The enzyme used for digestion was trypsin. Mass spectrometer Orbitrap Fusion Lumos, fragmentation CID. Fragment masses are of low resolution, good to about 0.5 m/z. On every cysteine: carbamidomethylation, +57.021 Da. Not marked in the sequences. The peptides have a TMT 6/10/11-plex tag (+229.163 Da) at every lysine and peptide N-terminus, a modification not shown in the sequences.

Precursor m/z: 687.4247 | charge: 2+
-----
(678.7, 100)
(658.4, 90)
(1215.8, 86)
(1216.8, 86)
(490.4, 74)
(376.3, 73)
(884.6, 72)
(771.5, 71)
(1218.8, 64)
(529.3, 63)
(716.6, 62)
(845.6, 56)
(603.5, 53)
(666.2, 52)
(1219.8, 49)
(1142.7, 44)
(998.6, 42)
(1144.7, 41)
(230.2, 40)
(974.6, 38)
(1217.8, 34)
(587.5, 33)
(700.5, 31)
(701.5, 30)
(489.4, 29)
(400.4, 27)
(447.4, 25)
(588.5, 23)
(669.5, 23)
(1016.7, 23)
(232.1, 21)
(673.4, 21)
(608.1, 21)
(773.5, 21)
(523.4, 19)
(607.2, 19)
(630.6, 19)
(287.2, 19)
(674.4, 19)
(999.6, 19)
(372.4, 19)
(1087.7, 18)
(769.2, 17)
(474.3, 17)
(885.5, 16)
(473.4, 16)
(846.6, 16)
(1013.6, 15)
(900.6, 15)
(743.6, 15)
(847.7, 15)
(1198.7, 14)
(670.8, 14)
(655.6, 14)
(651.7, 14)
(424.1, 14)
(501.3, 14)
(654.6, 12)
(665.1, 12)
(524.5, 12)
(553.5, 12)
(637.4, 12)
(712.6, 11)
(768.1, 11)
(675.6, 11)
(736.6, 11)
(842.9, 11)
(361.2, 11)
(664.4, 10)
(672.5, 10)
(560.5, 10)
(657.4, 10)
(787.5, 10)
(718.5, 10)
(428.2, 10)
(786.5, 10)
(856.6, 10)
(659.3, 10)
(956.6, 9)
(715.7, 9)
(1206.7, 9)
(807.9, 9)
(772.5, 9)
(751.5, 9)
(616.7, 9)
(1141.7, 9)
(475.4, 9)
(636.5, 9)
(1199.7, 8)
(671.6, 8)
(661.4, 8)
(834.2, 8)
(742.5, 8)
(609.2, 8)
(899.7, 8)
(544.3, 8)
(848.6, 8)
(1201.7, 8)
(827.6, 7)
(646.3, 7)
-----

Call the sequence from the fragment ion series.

Given a precursor m/z of 687.4247 and a charge of 2+, the neutral mass equals 1372.835 Da.

The y ladder begins at 19.018 (water plus a proton) and is read from the C-terminus:
y1 376.3: +357.3 = K(+229.16)
y2 490.4: +114.1 = N
y3 603.5: +113.1 = L/I
y4 716.6: +113.1 = L/I
y5 845.6: +129.0 = E
y6 974.6: +129.0 = E
y7 1087.7: +113.1 = L/I
Remainder from the last y ion to MH+: 286.1 = G with the terminal +229.16

The b ions, taken from the N-terminus, build up from a proton (1.007):
b1 287.2: +286.2 = G with the terminal +229.16
b2 400.4: +113.2 = L/I
b3 529.3: +128.9 = E
b4 658.4: +129.1 = E
b5 771.5: +113.1 = L/I
b6 884.6: +113.1 = L/I
b7 998.6: +114.0 = N
Last b ion to MH+ minus water: 357.2 = K(+229.16)

GLEELINK, calculated mass 1372.833 Da, is the peptide that was matched. Telling L from I takes more than these masses.

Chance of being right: 99%
Interpreted peaks:
376.3 y1
490.4 y2
603.5 y3
716.6 y4
845.6 y5
974.6 y6
1087.7 y7
544.3 y7^2
287.2 b1
400.4 b2
529.3 b3
658.4 b4
771.5 b5
884.6 b6
998.6 b7
473.4 y2-NH3
827.6 y5-H2O
956.6 y6-H2O
372.4 a2
501.3 a3
678.7 parent-H2O^2
659.3 b4 iso1
772.5 b5 iso1
846.6 y5 iso1
885.5 b6 iso1
999.6 b7 iso1